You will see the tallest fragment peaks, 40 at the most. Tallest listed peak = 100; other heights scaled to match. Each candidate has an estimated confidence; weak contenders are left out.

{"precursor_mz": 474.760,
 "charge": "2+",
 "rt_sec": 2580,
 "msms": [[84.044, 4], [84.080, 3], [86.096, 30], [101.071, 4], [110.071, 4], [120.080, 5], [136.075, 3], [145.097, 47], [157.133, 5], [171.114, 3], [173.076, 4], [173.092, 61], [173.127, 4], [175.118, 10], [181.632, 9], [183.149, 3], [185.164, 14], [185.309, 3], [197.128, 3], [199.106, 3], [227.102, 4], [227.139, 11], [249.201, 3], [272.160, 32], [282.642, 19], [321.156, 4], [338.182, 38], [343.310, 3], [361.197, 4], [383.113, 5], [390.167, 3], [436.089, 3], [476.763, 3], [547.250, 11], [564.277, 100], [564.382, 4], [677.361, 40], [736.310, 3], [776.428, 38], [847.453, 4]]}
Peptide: TAVIPEYR
Confidence in the match: 99%
Modifications: none
Monoisotopic mass: 947.5076 Da
Explained intensity: 81%
Order taken from the database: T1-A2, P5-E6
Peaks accounted for: imm. E-H2O = 84.044, imm. L/I = 86.096, imm. Y = 136.075, a2 = 145.097, internal AV = 171.114, b2 = 173.092, y1 = 175.118, internal PE-CO = 199.106, internal PE = 227.102, b3 = 272.160, y4²⁺ = 282.642, y2-NH3 = 321.156, y2 = 338.182, internal PEY = 390.167, y4-NH3 = 547.250, y4 = 564.277, y5 = 677.361, y6 = 776.428

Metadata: Sample: Arabidopsis thaliana. Conditions of this sample: genotype: DCS2 overexpression (YFP tag); treatment: immunoprecipitation bait DCS2 (YFP tag). The digestion used trypsin. Mass spectrometer: Orbitrap Fusion. Fragmentation method: HCD.